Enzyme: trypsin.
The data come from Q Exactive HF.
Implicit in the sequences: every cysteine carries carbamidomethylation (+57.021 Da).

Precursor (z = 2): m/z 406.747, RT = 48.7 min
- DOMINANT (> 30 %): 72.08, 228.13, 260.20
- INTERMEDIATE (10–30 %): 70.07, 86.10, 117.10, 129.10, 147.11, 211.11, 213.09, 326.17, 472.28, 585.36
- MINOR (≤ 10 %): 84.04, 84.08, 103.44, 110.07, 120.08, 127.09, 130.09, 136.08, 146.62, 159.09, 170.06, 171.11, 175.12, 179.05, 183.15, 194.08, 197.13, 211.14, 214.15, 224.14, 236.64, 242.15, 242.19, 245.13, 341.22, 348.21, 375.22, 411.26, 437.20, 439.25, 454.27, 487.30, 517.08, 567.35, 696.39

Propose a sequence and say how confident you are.
VQLPDLK
How sure: 95%

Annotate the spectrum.
  70.07 Imm-P
  72.08 Imm-V
  84.04 Imm-Q-NH3
  84.08 Imm-K-NH3
  86.10 Imm-L/I
  129.10 y1-H2O+
  130.09 y1-NH3+
  147.11 y1+
  183.15 internal-LP-CO
  211.11 b2-NH3+
  211.14 internal-LP
  213.09 internal-PD
  214.15 internal-QL-CO
  228.13 b2+
  236.64 y4++
  242.15 internal-QL
  242.19 y2-H2O+
  260.20 y2+
  326.17 internal-LPD
  341.22 b3+
  348.21 y6-H2O++
  375.22 y3+
  439.25 internal-LPDL
  454.27 y4-H2O+
  472.28 y4+
  567.35 y5-H2O+
  585.36 y5+
  696.39 y6-NH3+

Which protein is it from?
Kindlin-2 N-terminal domain-containing protein (DPMN_096116, A0A9D4LAJ9), residues 97 to 103.

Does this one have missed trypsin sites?
No, none.

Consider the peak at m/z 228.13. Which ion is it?
At m/z 228.13 the ion is b2+, which denotes the first 2 residues (VQ), charge 1+.

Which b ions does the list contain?
b2 and b3.